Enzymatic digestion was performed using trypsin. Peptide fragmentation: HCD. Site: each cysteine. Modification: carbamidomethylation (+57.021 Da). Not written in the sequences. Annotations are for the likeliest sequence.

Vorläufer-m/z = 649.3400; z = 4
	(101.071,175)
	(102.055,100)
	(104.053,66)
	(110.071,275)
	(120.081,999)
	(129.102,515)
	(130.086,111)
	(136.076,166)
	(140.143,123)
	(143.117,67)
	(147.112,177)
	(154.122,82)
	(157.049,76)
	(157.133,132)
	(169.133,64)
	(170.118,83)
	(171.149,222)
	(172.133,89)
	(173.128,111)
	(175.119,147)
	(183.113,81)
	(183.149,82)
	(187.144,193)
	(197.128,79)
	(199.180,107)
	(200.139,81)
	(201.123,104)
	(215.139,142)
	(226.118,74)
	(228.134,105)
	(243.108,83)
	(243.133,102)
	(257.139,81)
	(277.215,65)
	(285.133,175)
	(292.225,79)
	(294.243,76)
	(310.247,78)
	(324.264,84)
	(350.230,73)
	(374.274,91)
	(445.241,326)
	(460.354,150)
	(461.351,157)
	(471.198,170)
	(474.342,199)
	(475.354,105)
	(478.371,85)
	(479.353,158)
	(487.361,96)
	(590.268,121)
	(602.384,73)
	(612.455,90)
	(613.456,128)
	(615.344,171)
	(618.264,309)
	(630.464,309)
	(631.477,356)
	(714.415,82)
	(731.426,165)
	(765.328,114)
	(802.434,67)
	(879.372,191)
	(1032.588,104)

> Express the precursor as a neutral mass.
That works out to 2593.331 Da: (m/z − 1.00728) × 4.

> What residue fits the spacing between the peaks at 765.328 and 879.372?
Delta = 114.044; match: asparagine (N) (residue mass 114.043).

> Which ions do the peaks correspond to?
- 147.11: y1 +K
- 374.27: y3 +KV
- 487.36: y4 +I
- 602.38: y5 +D
- 731.43: y6 +E
- 1032.59: y9 +STI
- 285.13: b2 +HF
- 471.20: b4 +GE
- 618.26: b5 +F
- 765.33: b6 +F
- 879.37: b7 +N
- 129.10: y1-H2O
- 130.09: y1-NH3
- 257.14: a2
- 590.27: a5
- 101.07: immonium Q
- 102.06: immonium E
- 110.07: immonium H
- 120.08: immonium F

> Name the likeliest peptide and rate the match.
HFGEFFNLNQTVQSTIEDIKVK
Confidence in the match: 0.99

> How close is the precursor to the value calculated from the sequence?
The error is +5.1 ppm, given a calculated m/z of 649.3367.

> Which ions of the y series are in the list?
y1, y3, y4, y5, y6 and y9.

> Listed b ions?
b2, b4, b5, b6 and b7.

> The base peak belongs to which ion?
m/z 120.081, ion immonium F, the immonium ion of phenylalanine.